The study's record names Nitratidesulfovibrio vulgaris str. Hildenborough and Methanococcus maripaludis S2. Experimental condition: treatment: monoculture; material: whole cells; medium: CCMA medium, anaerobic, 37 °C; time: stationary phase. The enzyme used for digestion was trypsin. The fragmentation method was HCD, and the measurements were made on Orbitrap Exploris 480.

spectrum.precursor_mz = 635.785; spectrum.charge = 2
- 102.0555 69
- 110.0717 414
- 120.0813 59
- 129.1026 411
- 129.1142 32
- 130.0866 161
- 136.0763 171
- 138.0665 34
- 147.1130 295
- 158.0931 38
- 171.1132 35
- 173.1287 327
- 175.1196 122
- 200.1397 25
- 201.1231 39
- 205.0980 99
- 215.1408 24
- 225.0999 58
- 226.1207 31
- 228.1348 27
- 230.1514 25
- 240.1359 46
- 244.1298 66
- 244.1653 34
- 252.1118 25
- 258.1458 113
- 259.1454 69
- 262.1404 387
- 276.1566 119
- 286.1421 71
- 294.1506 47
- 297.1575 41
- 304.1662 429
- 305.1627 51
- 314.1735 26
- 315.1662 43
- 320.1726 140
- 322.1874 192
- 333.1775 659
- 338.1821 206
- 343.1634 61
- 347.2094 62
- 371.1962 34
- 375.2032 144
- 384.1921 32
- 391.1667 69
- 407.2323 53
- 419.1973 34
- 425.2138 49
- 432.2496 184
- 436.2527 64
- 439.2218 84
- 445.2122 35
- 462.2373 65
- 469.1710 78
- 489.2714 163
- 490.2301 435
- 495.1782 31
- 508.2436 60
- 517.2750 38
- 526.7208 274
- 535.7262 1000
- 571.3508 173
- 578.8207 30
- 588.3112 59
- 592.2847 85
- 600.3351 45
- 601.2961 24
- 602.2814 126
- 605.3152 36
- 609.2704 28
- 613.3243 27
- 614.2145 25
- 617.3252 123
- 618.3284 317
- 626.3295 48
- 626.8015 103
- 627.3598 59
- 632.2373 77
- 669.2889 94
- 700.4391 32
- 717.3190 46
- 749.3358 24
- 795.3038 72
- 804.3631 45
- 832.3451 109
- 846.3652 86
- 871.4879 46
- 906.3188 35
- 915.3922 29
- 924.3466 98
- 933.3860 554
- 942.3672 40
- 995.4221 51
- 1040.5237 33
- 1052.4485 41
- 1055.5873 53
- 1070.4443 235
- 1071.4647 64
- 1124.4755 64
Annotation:
m/z 102.06: imm(E)
m/z 110.07: imm(H)
m/z 129.10: y1-H2O
m/z 130.09: y1-NH3
m/z 136.08: imm(Y)
m/z 147.11: y1
m/z 173.13: a2
m/z 201.12: b2
m/z 225.10: internal-HS
m/z 258.15: y2-H2O
m/z 276.16: y2
m/z 320.17: b3-H2O
m/z 338.18: b3
m/z 425.21: b4
m/z 439.22: y3
m/z 469.17: internal-HSED
m/z 526.72: y8-H2O^2
m/z 535.73: y8^2
m/z 602.28: y4
m/z 669.29: b6
m/z 717.32: y5
m/z 832.35: b7
m/z 846.37: y6
m/z 933.39: y7
m/z 995.42: b8
m/z 1052.45: y8-H2O
m/z 1070.44: y8
m/z 1124.48: b9
First choice: SIHSEDYYEK (99%)
PTMs: none
Matched intensity: 47%
Cleavages seen: 8 of 9
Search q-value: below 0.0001
From protein: HEAT repeat protein (MMP1033, Q6LYF8)
Location: 118-127
Neutral mass: 1269.555 Da